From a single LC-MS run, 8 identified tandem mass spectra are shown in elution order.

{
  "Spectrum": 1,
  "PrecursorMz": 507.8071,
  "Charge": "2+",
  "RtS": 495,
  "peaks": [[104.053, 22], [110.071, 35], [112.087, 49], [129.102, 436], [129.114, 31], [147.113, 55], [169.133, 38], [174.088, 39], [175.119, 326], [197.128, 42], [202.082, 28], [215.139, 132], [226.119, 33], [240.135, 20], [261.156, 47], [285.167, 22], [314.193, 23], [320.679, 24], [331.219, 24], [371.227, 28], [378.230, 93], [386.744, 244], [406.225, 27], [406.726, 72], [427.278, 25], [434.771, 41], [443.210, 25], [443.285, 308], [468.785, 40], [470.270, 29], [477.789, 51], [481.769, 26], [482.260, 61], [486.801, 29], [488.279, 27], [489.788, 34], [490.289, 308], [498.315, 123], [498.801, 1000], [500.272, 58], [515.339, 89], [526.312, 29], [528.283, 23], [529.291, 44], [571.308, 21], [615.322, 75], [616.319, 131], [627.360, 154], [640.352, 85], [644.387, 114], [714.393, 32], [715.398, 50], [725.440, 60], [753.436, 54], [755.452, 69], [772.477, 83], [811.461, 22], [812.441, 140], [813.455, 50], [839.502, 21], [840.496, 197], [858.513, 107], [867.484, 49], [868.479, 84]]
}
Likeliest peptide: ELKEAIRR
Estimated confidence: 99%
Molecular formula: C43H79N15O13 | Error: +1.4 ppm | Bonds covered: 7 of 7 | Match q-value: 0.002
Assignments:
R-NH3 immonium	112.087
R immonium	129.114
y1	175.119
a2	215.139
y2-NH3	314.193
y2	331.219
b3	371.227
y6-NH3²⁺	378.230
y6²⁺	386.744
y3-NH3	427.278
y7-NH3²⁺	434.771
y7²⁺	443.285
internal EAIR	470.270
b4-H2O	482.260
y4-NH3	498.315
prec-H2O²⁺	498.801
b4	500.272
y4	515.339
b5	571.308
y5-NH3	627.360
y5	644.387
y6-NH3	755.452
y6	772.477
b7	840.496

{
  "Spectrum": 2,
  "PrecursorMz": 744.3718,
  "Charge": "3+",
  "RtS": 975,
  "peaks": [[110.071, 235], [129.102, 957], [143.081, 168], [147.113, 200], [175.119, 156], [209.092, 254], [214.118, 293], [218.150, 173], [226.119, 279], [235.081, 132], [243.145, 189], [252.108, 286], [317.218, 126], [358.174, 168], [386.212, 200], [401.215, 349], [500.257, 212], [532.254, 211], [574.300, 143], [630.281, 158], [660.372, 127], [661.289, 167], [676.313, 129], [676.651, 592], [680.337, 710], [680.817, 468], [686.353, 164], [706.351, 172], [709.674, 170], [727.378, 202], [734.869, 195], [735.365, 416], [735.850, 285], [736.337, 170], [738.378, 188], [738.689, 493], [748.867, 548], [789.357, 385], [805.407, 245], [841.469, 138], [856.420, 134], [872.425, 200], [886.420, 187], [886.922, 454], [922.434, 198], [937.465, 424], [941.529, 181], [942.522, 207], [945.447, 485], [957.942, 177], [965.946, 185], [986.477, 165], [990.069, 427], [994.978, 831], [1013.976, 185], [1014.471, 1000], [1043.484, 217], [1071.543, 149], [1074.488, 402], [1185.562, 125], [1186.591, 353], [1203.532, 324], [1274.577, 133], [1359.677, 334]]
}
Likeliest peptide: NKDTYIHPDNSRFPNDVAK
Estimated confidence: 90%
Molecular formula: C97H147N29O32 | Error: +7.6 ppm | Bonds covered: 10 of 18 | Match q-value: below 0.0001
Assignments:
H immonium	110.071
y1-H2O	129.102
y1	147.113
y2	218.150
b2-NH3	226.119
b2	243.145
y3	317.218
b3	358.174
y10²⁺	574.300
y12²⁺	680.337
y18³⁺	706.351
b6	735.365
prec-NH3³⁺	738.689
y13²⁺	748.867
y14²⁺	805.407
b7	872.425
y16²⁺	937.465
b16²⁺	957.942
y17²⁺	994.978
y12	1359.677
Further peaks fit a co-eluting peptide: AAAAEEGVQEMPER, 2+, precursor 744.34. Ions: b2 143.081, y1 175.119, b3 214.118, y3 401.215, y4 532.254, y6 789.357, y8 945.447, y9 1074.488, y10 1203.532, y11 1274.577

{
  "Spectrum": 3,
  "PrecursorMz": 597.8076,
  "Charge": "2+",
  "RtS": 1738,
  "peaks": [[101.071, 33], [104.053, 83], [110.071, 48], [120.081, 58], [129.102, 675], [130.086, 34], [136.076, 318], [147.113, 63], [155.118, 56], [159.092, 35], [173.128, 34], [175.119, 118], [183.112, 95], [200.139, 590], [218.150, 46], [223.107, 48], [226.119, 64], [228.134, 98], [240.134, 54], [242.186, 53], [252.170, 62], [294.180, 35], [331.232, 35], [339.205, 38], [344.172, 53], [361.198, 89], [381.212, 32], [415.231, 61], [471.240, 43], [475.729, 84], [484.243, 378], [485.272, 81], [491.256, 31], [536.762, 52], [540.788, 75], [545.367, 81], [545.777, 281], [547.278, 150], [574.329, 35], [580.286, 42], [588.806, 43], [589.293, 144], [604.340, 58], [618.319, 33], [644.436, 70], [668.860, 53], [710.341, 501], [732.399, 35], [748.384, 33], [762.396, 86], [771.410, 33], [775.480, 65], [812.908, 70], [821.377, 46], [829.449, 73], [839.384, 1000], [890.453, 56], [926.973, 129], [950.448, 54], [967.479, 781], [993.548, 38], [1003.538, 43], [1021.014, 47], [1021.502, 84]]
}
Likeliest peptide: NLKEYWWR
Estimated confidence: 99%
Molecular formula: C58H79N15O13 | Error: +2.1 ppm | Bonds covered: 7 of 7 | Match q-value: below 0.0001
Assignments:
Y immonium	136.076
W immonium	159.092
y1	175.119
a2	200.139
b2	228.134
internal LK	242.186
b3-NH3	339.205
y2-NH3	344.172
y2	361.198
y6-NH3²⁺	475.729
y6²⁺	484.243
b4	485.272
y7²⁺	540.788
y3	547.278
prec-H2O²⁺	588.806
prec-NH3²⁺	589.293
y4	710.341
y5-H2O	821.377
y5	839.384
y6-NH3	950.448
y6	967.479
Further peaks fit a co-eluting peptide: YSKEKYSMMVTLLAK, 3+, precursor 597.98. Ions: y1 147.113, y2 218.150, y3 331.232, y5 545.367, y6 644.436, y7 775.480, y9 993.548

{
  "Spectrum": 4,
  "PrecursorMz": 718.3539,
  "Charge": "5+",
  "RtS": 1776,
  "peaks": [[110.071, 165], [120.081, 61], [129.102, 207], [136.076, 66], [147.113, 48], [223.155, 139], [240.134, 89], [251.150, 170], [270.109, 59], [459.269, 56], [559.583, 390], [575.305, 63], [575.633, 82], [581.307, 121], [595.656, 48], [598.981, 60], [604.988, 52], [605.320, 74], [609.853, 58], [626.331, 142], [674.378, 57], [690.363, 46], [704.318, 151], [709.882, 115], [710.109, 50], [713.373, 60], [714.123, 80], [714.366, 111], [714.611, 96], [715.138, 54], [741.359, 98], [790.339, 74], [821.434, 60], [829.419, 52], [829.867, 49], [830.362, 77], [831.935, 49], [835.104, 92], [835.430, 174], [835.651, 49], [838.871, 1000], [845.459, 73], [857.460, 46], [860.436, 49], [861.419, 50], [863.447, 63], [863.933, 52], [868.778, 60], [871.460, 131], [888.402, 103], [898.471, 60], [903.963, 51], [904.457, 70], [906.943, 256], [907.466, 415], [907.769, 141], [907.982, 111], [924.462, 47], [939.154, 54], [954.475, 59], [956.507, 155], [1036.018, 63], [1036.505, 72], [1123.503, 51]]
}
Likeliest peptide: HIFLDDKSAVRLMNTAVPGDFHEETSRDQMK
Estimated confidence: 90%
Molecular formula: C154H243N45O50S2 | Error: +1.0 ppm | Bonds covered: 10 of 30 | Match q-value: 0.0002
Assignments:
H immonium	110.071
F immonium	120.081
y1-H2O	129.102
y1	147.113
a2	223.155
b2	251.150
internal PGD	270.109
y14³⁺	559.583
b15³⁺	581.307
b16³⁺	604.988
b16³⁺+i	605.320
b5	626.331
y11²⁺	704.318
b6	741.359
y13²⁺	790.339
y14-H2O²⁺	829.867
y14-NH3²⁺	830.362
y14²⁺	838.871
b15²⁺	871.460
y15²⁺	888.402
b16-NH3²⁺	898.471
b17²⁺	956.507
y9	1123.503

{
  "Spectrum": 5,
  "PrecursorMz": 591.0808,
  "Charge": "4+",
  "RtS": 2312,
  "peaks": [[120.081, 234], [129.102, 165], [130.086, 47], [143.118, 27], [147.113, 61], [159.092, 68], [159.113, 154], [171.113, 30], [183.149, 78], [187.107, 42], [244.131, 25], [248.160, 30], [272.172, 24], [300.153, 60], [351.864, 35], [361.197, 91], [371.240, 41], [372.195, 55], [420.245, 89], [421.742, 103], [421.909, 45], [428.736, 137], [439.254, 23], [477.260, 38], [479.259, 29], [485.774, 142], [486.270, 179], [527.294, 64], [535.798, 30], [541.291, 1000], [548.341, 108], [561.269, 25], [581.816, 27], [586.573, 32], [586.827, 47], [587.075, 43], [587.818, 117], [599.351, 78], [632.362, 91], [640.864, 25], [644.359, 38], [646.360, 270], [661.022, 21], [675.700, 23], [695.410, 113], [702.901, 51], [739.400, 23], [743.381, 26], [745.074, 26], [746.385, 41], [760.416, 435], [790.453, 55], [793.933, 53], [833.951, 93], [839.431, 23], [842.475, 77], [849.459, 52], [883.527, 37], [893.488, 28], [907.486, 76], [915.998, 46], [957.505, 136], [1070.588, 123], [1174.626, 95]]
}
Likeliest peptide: LRSDRDLPQPILDFFKTATK
Estimated confidence: 99%
Molecular formula: C107H173N29O31 | Error: +3.7 ppm | Bonds covered: 12 of 19 | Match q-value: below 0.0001
Assignments:
F immonium	120.081
y1-H2O	129.102
y1-NH3	130.086
y1	147.113
y2	248.160
b9³⁺	361.197
b6²⁺	372.195
y4	420.245
y7²⁺	421.742
b7²⁺	428.736
internal PILD	439.254
b8²⁺	477.260
y8²⁺	479.259
y9²⁺	535.798
b9²⁺	541.291
y5	548.341
prec-H2O⁴⁺	586.573
prec-NH3⁴⁺	586.827
prec-NH3⁴⁺+i	587.075
y11²⁺	640.864
b11²⁺	646.360
y6	695.410
b12²⁺	702.901
b6	743.381
b13²⁺	760.416
b14²⁺	833.951
b7-NH3	839.431
y7	842.475
b15²⁺	907.486
y8	957.505
y9	1070.588
Further peaks fit a co-eluting peptide: SVGLELPAFLGKPMEGK, 3+, precursor 591.66. Ions: b2 187.107, b3 244.131, y5 561.269, y7 746.385, y11 1174.626

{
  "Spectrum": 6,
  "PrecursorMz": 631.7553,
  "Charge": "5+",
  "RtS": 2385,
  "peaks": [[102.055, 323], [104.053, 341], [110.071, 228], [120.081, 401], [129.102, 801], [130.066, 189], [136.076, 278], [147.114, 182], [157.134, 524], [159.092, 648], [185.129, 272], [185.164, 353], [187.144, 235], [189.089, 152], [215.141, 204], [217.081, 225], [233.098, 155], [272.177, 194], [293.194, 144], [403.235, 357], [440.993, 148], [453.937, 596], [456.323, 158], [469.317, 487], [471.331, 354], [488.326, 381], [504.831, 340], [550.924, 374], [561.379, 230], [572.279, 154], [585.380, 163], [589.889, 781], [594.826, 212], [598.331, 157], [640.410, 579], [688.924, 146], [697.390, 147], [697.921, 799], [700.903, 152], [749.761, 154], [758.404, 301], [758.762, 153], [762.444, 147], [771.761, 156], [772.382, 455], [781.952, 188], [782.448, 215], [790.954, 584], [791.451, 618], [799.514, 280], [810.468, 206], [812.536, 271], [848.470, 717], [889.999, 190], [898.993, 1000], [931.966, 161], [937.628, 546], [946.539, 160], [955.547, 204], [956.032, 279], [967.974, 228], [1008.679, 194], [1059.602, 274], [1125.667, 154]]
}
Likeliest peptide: LKFVPITMEWLTDGEDTGLAPGKKAPVLK
Estimated confidence: 90%
Molecular formula: C146H236N34O41S | Error: +8.0 ppm | Bonds covered: 17 of 28 | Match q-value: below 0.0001
Assignments:
E immonium	102.055
M immonium	104.053
F immonium	120.081
y1-H2O	129.102
y1	147.114
internal LA-CO	157.134
W immonium	159.092
internal LA	185.129
internal IT-CO	187.144
internal IT	215.141
internal TM	233.098
b5²⁺	293.194
y4	456.323
y9²⁺	469.317
b4	488.326
y10²⁺	504.831
y11²⁺	561.379
internal PITME	572.279
b5	585.380
y12²⁺	589.889
y13²⁺	640.410
y14-H2O²⁺	688.924
y14²⁺	697.921
y15²⁺	762.444
y16-H2O²⁺	781.952
y16-NH3²⁺	782.448
y16²⁺	790.954
y16²⁺+i	791.451
b7	799.514
y17²⁺	848.470
y18-H2O²⁺	889.999
y18²⁺	898.993
y9	937.628
y19-H2O²⁺	946.539
y19²⁺	955.547
y10	1008.679
b9	1059.602

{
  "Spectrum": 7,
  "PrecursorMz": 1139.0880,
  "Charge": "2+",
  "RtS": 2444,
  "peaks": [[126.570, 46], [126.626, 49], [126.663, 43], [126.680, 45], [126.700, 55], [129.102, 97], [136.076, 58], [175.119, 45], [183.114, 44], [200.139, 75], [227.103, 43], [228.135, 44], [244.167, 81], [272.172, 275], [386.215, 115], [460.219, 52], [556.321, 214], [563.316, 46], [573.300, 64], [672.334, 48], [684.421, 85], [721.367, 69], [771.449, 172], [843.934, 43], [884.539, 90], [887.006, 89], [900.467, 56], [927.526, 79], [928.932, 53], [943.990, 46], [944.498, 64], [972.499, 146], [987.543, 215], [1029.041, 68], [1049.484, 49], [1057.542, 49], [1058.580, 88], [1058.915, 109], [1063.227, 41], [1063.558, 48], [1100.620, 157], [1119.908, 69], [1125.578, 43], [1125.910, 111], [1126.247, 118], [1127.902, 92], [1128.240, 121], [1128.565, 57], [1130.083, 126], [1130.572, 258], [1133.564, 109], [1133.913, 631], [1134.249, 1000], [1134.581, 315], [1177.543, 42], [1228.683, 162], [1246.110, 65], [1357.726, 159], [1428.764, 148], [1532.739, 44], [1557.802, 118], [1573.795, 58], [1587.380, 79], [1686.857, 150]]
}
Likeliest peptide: YGIGSIEEAEQLCLSKGINPR
Estimated confidence: 99%
Molecular formula: C98H161N27O33S | Error: +6.3 ppm | Bonds covered: 19 of 20 | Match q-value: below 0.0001
Assignments:
Y immonium	136.076
y1	175.119
internal IN-CO	200.139
internal IN	228.135
y2	272.172
y3	386.215
b5-H2O	460.219
y5	556.321
b6-H2O	573.300
y6	684.421
y7	771.449
y15²⁺	843.934
y8	884.539
y16²⁺	900.467
y17²⁺	943.990
y17²⁺+i	944.498
y18²⁺	972.499
y9	987.543
y19²⁺	1029.041
b10	1049.484
y20²⁺	1057.542
y10	1100.620
prec-H2O²⁺	1130.083
prec-NH3²⁺	1130.572
b11	1177.543
y11	1228.683
y12	1357.726
y13	1428.764
y14	1557.802
y15	1686.857

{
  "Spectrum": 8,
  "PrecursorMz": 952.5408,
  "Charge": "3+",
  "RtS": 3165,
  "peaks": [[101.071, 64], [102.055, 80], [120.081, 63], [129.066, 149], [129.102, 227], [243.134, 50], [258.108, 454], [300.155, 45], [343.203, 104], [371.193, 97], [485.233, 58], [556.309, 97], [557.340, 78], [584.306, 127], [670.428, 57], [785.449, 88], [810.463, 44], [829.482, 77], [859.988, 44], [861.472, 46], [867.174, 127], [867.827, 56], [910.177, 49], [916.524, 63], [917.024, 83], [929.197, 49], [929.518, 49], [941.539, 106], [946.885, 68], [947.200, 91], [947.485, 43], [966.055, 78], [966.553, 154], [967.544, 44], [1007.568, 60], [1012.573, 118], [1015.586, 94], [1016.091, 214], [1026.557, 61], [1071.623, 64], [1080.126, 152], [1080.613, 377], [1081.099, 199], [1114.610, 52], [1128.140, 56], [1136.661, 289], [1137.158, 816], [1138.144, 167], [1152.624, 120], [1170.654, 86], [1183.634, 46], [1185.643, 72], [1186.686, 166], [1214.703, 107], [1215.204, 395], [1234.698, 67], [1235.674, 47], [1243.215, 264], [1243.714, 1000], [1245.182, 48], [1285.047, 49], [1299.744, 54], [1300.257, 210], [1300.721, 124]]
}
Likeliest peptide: AGELGGVLEVVLNRLAEYQEKAQKLK
Estimated confidence: 90%
Molecular formula: C127H215N35O39 | Error: +3.1 ppm | Bonds covered: 12 of 25 | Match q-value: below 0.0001
Assignments:
a2	101.071
E immonium	102.055
b2	129.066
y1-H2O	129.102
b3	258.108
internal GEL	300.155
b4	371.193
b6	485.233
a7	556.309
b7	584.306
y14²⁺	859.988
y15²⁺	916.524
y15²⁺+i	917.024
y16²⁺	966.055
y16²⁺+i	966.553
y17²⁺	1015.586
y17²⁺+i	1016.091
y18²⁺	1080.126
y19-NH3²⁺	1128.140
y19²⁺	1136.661
b22²⁺	1170.654
y21²⁺	1214.703
y22-NH3²⁺	1234.698
y22²⁺	1243.215
y23²⁺	1299.744

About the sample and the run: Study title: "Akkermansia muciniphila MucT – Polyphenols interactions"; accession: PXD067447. organism=Akkermansia muciniphila ATCC BAA-835. Sample conditions: strain: MucT (ATCC BAA-835); material: cells; medium: basal medium; treatment: vehicle control; time: 12 h. The digesting enzyme was trypsin. Data were collected with HCD fragmentation on Orbitrap Exploris 480.